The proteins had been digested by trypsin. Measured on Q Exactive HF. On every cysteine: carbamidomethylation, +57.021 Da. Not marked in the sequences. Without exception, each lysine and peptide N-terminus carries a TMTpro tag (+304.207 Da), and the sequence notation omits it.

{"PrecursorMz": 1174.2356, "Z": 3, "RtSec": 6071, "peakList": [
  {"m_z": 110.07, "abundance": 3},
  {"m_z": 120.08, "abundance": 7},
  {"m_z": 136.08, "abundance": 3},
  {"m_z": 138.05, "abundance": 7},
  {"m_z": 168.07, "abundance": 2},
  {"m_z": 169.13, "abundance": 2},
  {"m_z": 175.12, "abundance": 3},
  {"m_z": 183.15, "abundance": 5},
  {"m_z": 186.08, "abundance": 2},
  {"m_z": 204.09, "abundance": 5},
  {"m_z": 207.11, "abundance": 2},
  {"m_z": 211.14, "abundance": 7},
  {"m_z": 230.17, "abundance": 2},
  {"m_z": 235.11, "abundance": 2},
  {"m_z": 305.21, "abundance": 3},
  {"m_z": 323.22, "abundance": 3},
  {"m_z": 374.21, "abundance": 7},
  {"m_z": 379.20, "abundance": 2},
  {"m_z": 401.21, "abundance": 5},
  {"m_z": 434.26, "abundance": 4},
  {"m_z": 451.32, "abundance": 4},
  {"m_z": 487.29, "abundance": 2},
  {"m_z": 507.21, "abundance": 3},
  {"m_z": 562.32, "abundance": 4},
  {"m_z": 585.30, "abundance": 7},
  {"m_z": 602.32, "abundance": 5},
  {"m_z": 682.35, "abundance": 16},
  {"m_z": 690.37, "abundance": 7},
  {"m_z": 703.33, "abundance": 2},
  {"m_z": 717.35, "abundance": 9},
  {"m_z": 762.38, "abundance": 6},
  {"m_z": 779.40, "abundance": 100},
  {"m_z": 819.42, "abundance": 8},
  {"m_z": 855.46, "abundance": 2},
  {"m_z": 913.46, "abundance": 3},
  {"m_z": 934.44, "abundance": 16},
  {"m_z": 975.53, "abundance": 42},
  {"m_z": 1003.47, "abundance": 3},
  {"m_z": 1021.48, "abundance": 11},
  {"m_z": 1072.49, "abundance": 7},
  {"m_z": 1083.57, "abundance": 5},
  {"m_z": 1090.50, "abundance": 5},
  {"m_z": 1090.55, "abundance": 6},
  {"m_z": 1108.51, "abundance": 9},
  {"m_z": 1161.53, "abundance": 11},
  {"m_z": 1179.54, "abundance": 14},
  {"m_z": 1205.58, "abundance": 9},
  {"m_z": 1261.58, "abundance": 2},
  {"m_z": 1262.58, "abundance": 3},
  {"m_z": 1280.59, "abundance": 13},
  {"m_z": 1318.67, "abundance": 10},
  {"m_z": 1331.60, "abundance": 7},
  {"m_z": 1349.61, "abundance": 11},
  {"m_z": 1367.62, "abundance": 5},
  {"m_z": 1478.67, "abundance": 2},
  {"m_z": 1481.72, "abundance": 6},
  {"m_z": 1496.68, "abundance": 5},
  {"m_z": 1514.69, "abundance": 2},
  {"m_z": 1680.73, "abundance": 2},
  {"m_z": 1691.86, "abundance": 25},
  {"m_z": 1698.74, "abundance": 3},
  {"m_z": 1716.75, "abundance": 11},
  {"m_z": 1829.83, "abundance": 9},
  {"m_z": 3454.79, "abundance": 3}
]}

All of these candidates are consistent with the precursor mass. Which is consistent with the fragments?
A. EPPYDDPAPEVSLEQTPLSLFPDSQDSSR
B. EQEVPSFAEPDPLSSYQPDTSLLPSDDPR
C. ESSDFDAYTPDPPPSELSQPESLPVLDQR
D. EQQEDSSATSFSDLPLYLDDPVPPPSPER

Candidate D: EQQEDSSATSFSDLPLYLDDPVPPPSPER. b and y ions that find a matching peak: 3 for A, 3 for B, 2 for C and 24 for D.

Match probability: 0.99
Fragment ions: 175.12 y1 | 401.21 y3 | 585.30 y5 | 682.35 y6 | 779.40 y7 | 975.53 y9 | 1090.55 y10 | 1205.58 y11 | 1318.67 y12 | 1481.72 y13 | 1691.86 y15 | 434.26 b1 | 562.32 b2 | 690.37 b3 | 819.42 b4 | 934.44 b5 | 1021.48 b6 | 1108.51 b7 | 1179.54 b8 | 1280.59 b9 | 1367.62 b10 | 1514.69 b11 | 1716.75 b13 | 1829.83 b14 | 762.38 y7-17 | 1003.47 b6-18 | 1090.50 b7-18 | 1161.53 b8-18 | 1262.58 b9-18 | 1349.61 b10-18 | 1496.68 b11-18 | 1698.74 b13-18 | 183.15 LP-28 internal | 207.11 SF-28 internal | 211.14 LP internal | 235.11 SF internal | 374.21 PLY internal | 379.20 PPPS internal | 487.29 LPLY internal | 507.21 YLDD internal | 602.32 PLYLD internal | 717.35 PLYLDD internal | 120.08 imm. F | 136.08 imm. Y | 305.21 tag ion